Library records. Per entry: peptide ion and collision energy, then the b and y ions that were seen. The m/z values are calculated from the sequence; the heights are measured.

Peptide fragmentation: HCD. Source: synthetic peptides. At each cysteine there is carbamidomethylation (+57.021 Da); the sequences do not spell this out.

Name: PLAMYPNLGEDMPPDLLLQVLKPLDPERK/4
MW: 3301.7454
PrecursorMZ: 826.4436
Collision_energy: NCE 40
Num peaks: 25
147.113 71 y1
211.144 204 b2
282.181 350 b3
303.214 57 y2
413.222 201 b4
427.740 46 y7(2+)
529.309 999 y4
576.285 262 b5
644.336 50 y5
657.726 29 y17(3+)
673.338 21 b6
757.420 25 y6
787.381 116 b7
831.519 16 y14(2+)
854.473 351 y7
900.465 36 b8
937.559 72 y16(2+)
982.568 85 y8
986.086 130 y17(2+)
1095.652 87 y9
1194.720 62 y10
1201.556 73 b11
1322.779 42 y11
1435.863 39 y12
1548.947 17 y13

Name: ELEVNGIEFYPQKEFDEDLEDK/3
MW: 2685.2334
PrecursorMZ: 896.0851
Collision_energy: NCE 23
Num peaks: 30
147.113 22 y1
243.134 155 b2
262.140 35 y2
372.177 185 b3
391.182 11 y3
471.245 39 b4
504.266 40 y4
585.288 29 b5
619.293 13 y5
634.288 37 y10(2+)
746.844 425 y12(2+)
748.336 50 y6
755.393 16 b7
828.375 165 y13(2+)
863.363 44 y7
901.910 165 y14(2+)
966.431 598 y15(2+)
1010.431 45 y8
1022.973 112 y16(2+)
1051.484 566 y17(2+)
1091.994 14 b18(2+)
1108.505 999 y18(2+)
1139.474 31 y9
1158.039 401 y19(2+)
1194.568 23 b10
1222.561 412 y20(2+)
1267.569 21 y10
1279.103 18 y21(2+)
1492.680 67 y12
1655.744 20 y13

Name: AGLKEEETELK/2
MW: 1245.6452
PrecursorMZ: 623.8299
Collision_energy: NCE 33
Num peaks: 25
129.066 59 b2
147.113 801 y1
242.150 97 b3
260.197 999 y2
370.245 85 b4
379.190 14 b7(2+)
389.239 95 y3
429.714 33 b8(2+)
490.287 258 y4
494.235 61 b9(2+)
499.287 232 b5
503.259 742 y8(2+)
559.801 221 y9(2+)
588.311 336 y10(2+)
619.330 163 y5
628.330 145 b6
748.372 326 y6
757.373 159 b7
858.420 124 b8
877.415 823 y7
987.463 322 b9
1005.510 330 y8
1100.547 96 b10
1118.594 41 y9
1175.615 17 y10